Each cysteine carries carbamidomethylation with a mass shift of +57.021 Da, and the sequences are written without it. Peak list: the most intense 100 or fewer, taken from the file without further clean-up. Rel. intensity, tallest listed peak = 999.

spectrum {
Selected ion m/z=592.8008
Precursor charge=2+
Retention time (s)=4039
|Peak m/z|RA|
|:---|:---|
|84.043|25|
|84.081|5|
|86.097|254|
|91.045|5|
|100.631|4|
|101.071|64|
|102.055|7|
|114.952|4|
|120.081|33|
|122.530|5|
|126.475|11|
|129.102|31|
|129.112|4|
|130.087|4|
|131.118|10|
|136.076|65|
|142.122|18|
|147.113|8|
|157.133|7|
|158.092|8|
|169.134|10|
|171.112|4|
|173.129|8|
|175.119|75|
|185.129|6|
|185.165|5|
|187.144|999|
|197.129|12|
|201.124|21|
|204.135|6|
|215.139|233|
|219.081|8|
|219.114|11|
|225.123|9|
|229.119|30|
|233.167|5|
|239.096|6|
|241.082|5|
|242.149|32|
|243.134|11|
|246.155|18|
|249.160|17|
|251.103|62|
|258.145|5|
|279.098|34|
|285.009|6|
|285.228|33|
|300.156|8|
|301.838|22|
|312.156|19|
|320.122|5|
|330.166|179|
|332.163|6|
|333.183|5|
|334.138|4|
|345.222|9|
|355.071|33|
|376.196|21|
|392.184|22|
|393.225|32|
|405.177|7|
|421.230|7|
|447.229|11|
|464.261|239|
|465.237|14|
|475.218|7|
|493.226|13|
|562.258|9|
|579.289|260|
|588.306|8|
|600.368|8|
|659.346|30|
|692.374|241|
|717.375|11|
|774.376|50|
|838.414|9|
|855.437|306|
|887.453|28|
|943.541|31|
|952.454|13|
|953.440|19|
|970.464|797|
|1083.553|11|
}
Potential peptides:
  TLDYLDAFAR | 0.99
Modified residues: none | Calculated mass: 1183.5873 Da | Explained intensity: 87% | Cleavages seen: 9 of 9 | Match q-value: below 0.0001 | Order not shown by the fragments: none
Fragment matches: 86.097: immonium L/I | 120.081: immonium F | 129.112: immonium R | 136.076: immonium Y | 158.092: y1-NH3 | 175.119: y1 | 187.144: a2 | 197.129: b2-H2O | 201.124: int(LD-CO) | 215.139: b2 | 219.114: int(AF) | 229.119: int(LD) | 246.155: y2 | 251.103: int(DY-CO) | 279.098: int(DY) | 300.156: int(LDA) | 312.156: b3-H2O | 330.166: b3 | 334.138: int(DAF) | 376.196: y3-NH3 | 392.184: int(LDY) | 393.225: y3 | 405.177: int(DAFA) | 464.261: y4 | 465.237: a4 | 475.218: b4-H2O | 493.226: b4 | 562.258: y5-NH3 | 579.289: y5 | 588.306: b5-H2O | 692.374: y6 | 838.414: y7-NH3 | 855.437: y7 | 952.454: y8-H2O | 953.440: y8-NH3 | 970.464: y8 | 1083.553: y9

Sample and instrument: The sample under study is from Sordaria macrospora. Experimental condition: strain: R19027 (wild type); genotype: wild type; genome: PRJNA391581; material: mycelium; time: 7 days; medium: BMM liquid medium; method: trypsin digestion, pH 8. For digestion, trypsin was used.